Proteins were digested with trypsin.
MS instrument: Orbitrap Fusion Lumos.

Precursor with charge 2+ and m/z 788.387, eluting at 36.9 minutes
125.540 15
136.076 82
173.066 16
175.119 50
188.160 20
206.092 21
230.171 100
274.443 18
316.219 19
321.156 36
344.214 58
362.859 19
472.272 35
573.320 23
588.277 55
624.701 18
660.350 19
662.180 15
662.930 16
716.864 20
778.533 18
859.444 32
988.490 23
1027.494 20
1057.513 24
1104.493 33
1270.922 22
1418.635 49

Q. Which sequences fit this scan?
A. (+229.16)-NQTSQAESYYR
How sure: confident

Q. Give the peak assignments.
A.
mz,ion
175.12,y1
588.28,y4
1104.49,y9
344.21,b1
472.27,b2
573.32,b3
660.35,b4
859.44,b6
988.49,b7
321.16,y2-NH3
1057.51,b8-H2O
316.22,a1
136.08,Y immonium
230.17,intact tag

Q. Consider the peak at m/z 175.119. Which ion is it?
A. The peak at m/z 175.119 belongs to y1, i.e. the last residue (R), charge 1+.

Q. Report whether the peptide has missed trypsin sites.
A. No missed sites.